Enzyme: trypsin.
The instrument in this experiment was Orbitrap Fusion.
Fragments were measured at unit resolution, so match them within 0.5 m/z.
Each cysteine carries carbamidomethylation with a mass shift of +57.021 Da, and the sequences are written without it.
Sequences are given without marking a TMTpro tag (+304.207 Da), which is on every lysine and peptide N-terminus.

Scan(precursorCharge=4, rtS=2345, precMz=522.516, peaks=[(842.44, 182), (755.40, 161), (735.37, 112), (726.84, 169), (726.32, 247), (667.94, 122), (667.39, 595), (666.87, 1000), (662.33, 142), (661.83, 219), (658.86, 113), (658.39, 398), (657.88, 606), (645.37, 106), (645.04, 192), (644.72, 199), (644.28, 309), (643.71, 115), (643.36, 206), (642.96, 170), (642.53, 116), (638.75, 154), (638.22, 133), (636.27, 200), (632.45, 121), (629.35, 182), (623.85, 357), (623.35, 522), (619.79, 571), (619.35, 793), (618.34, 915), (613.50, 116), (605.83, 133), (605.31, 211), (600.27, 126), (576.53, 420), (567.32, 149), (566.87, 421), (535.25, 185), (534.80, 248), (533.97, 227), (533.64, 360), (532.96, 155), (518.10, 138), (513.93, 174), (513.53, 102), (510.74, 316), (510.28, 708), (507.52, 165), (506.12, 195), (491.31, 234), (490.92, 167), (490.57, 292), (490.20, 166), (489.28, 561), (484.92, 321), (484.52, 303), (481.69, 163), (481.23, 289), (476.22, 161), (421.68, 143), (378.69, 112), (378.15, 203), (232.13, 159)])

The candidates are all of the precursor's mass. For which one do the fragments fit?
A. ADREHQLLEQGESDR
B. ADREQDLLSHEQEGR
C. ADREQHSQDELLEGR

Answer: B
Totals of matched b and y ions: 6 for A, 21 for B and 7 for C.

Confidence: 99%
Interpreted peaks: 232.13 = y2; 421.68 = y7^2; 489.28 = y4; 490.20 = y4 iso1; 491.31 = b2; 510.28 = b6^2; 566.87 = b7^2; 576.53 = b12^3; 600.27 = y5-H2O; 618.34 = y5; 623.35 = b8^2; 629.35 = b3-H2O; 666.87 = b9^2; 735.37 = b10^2; 755.40 = y6; 842.44 = y7